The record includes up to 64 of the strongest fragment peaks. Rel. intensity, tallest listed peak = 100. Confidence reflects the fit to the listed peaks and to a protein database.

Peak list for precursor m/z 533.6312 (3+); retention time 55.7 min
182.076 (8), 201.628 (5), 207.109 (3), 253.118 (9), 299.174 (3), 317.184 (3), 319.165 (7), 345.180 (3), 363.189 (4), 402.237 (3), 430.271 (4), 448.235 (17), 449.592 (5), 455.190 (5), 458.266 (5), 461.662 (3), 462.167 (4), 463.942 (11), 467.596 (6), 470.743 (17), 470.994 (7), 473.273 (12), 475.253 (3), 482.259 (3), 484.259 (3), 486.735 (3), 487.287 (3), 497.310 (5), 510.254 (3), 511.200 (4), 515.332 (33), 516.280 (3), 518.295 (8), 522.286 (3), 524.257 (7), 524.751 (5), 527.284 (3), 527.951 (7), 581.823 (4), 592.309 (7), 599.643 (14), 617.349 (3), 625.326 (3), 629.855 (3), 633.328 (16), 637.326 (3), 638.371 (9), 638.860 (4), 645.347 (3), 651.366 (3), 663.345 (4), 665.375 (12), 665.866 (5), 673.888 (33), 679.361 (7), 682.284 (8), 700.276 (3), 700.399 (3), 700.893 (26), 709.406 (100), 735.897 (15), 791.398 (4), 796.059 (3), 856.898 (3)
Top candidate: KLKEKYEKDIAAY - 0.99
Mods: none; Calculated mass: 1597.8716 Da; Precursor error: +0.1 ppm; Matched intensity: 44%; Residues whose order the peaks leave open: K3-K5, Y6-D9
Annotated peaks:
182.076 8 ?
201.628 5 ?
207.109 3 ?
253.118 9 y2
299.174 3 ?
317.184 3 ?
319.165 7 ?
345.180 3 ?
363.189 4 ?
402.237 3 ?
430.271 4 ?
448.235 17 ?
449.592 5 ?
455.190 5 ?
458.266 5 ?
461.662 3 ?
462.167 4 ?
463.942 11 ?
467.596 6 ?
470.743 17 ?
470.994 7 ?
473.273 12 ?
475.253 3 ?
482.259 3 ?
484.259 3 ?
486.735 3 y8(2+)
487.287 3 ?
497.310 5 ?
510.254 3 ?
511.200 4 ?
515.332 33 ?
516.280 3 ?
518.295 8 ?
522.286 3 ?
524.257 7 ?
524.751 5 ?
527.284 3 ?
527.951 7 p-17(3+)
581.823 4 b9(2+)
592.309 7 ?
599.643 14 ?
617.349 3 ?
625.326 3 ?
629.855 3 b10-17(2+)
633.328 16 ?
637.326 3 ?
638.371 9 b10(2+)
638.860 4 ?
645.347 3 ?
651.366 3 ?
663.345 4 y6-17
665.375 12 b11-17(2+)
665.866 5 ?
673.888 33 b11(2+)
679.361 7 y11(2+)
682.284 8 ?
700.276 3 ?
700.399 3 b12-18(2+)
700.893 26 b12-17(2+)
709.406 100 b12(2+)
735.897 15 y12(2+)
791.398 4 y7-18
796.059 3 ?
856.898 3 ?

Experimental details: This sample is of Homo sapiens origin. Sample details: material: peripheral blood mononuclear cells; clinical group: acute myeloid leukemia; extract: HLA-bound peptides (immunoprecipitation). The spectra come from peptides that were not subjected to protease digestion. Ion dissociation was performed by CID.